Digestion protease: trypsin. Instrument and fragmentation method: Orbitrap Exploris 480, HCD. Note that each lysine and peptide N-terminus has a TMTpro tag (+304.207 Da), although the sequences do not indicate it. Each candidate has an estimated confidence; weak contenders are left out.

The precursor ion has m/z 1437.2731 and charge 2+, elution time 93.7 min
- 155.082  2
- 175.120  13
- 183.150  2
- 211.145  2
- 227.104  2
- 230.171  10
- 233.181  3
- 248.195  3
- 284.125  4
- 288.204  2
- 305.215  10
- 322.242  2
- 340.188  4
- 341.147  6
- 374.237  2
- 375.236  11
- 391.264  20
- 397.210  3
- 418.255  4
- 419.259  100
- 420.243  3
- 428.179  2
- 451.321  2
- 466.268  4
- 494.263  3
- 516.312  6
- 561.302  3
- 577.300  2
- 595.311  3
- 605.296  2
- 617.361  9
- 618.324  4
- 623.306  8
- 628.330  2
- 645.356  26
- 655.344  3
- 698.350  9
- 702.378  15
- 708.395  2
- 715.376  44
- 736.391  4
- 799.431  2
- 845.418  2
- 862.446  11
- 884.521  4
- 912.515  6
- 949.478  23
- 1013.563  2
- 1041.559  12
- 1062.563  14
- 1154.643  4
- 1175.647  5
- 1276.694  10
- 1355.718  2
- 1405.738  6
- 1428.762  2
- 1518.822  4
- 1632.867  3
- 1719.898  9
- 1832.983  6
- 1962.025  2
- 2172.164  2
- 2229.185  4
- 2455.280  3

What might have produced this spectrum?
* NPEGPLEISNLETIISFPGGESLR (high)

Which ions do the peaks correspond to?
175.120 [y1]; 288.204 [y2]; 375.236 [y3]; 561.302 [y5]; 618.324 [y6]; 715.376 [y7]; 862.446 [y8]; 949.478 [y9]; 1062.563 [y10]; 1175.647 [y11]; 1276.694 [y12]; 1405.738 [y13]; 1518.822 [y14]; 1632.867 [y15]; 1719.898 [y16]; 1832.983 [y17]; 1962.025 [y18]; 2172.164 [y20]; 2229.185 [y21]; 2455.280 [y23]; 419.259 [b1]; 516.312 [b2]; 645.356 [b3]; 702.378 [b4]; 799.431 [b5]; 912.515 [b6]; 1041.559 [b7]; 1154.643 [b8]; 1355.718 [b10]; 698.350 [y7-NH3]; 845.418 [y8-NH3]; 628.330 [b3-NH3]; 391.264 [a1]; 617.361 [a3]; 884.521 [a6]; 1013.563 [a7]; 1428.762 [precursor-NH3²⁺]; 155.082 [int(GP)]; 183.150 [int(PL-CO)]; 211.145 [int(PL)]; 227.104 [int(PE)]; 284.125 [int(PEG)]; 340.188 [int(PLE)]; 341.147 [int(PGGE)]; 397.210 [int(EGPL)]; 428.179 [int(PGGES)]; 494.263 [int(PEGPL)]; 623.306 [int(PEGPLE)]; 305.215 [intact tag]

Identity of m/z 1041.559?
It is b7 at m/z 1041.559: the first 7 residues (NPEGPLE), charge 1+.